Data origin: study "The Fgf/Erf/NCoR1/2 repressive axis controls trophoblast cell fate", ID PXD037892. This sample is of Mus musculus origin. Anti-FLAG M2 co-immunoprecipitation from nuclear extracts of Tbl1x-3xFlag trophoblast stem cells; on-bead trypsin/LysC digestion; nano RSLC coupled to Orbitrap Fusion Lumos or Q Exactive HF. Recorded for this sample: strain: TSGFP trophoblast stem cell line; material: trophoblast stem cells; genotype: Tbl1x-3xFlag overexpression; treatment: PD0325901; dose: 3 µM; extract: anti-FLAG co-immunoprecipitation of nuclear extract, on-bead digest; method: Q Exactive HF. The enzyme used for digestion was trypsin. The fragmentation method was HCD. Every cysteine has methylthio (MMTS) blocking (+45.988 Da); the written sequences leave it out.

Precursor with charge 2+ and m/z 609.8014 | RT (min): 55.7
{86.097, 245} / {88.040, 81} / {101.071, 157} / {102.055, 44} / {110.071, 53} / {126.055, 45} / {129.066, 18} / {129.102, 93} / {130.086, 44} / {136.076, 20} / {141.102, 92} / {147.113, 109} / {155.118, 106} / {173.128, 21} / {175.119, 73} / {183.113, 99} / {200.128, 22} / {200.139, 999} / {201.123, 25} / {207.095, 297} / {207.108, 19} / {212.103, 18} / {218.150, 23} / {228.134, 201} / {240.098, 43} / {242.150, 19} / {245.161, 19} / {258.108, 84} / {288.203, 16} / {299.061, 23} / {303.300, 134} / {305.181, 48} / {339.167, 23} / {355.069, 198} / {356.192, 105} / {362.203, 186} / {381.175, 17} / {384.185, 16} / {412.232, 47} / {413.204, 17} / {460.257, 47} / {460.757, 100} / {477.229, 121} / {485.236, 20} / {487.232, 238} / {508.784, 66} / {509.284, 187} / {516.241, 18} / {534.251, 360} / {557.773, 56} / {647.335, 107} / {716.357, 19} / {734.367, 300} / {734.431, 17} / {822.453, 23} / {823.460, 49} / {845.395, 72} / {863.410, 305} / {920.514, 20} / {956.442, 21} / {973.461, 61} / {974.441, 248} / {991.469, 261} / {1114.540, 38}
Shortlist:
* NIQESLGN[Deamidated]GSAK (near certain, 99%)
Mods: deamidation on N8; Calculated mass: 1217.5888 Da; Error: -0.4 ppm; Intensity explained: 69%; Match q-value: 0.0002; From protein: Origin recognition complex subunit 2 (Orc2, Q60862); Location: 77-88; Organism: Mus musculus; Precursor neutral mass: 1217.588 Da; Stretches of unproven order: N1-I2
Assignments:
{86.097, 245} (imm(L/I)) / {88.040, 81} (?) / {101.071, 157} (imm(Q)) / {102.055, 44} (imm(E)) / {110.071, 53} (?) / {126.055, 45} (?) / {129.066, 18} (?) / {129.102, 93} (y1-H2O+) / {130.086, 44} (y1-NH3+) / {136.076, 20} (?) / {141.102, 92} (?) / {147.113, 109} (y1+) / {155.118, 106} (?) / {173.128, 21} (?) / {175.119, 73} (?) / {183.113, 99} (?) / {200.128, 22} (?) / {200.139, 999} (a2+) / {201.123, 25} (y2-NH3+) / {207.095, 297} (?) / {207.108, 19} (?) / {212.103, 18} (?) / {218.150, 23} (y2+) / {228.134, 201} (b2+) / {240.098, 43} (internal QE-H2O) / {242.150, 19} (internal IQ) / {245.161, 19} (?) / {258.108, 84} (internal QE) / {288.203, 16} (?) / {299.061, 23} (?) / {303.300, 134} (?) / {305.181, 48} (y3+) / {339.167, 23} (b3-NH3+) / {355.069, 198} (?) / {356.192, 105} (b3+) / {362.203, 186} (y4+) / {381.175, 17} (?) / {384.185, 16} (?) / {412.232, 47} (?) / {413.204, 17} (?) / {460.257, 47} (?) / {460.757, 100} (?) / {477.229, 121} (y5+) / {485.236, 20} (b4+) / {487.232, 238} (y10-H2O++) / {508.784, 66} (?) / {509.284, 187} (?) / {516.241, 18} (y6-H2O+) / {534.251, 360} (y6+) / {557.773, 56} (?) / {647.335, 107} (y7+) / {716.357, 19} (y8-H2O+) / {734.367, 300} (y8+) / {734.431, 17} (?) / {822.453, 23} (?) / {823.460, 49} (?) / {845.395, 72} (y9-H2O+) / {863.410, 305} (y9+) / {920.514, 20} (?) / {956.442, 21} (?) / {973.461, 61} (y10-H2O+) / {974.441, 248} (y10-NH3+) / {991.469, 261} (y10+) / {1114.540, 38} (?)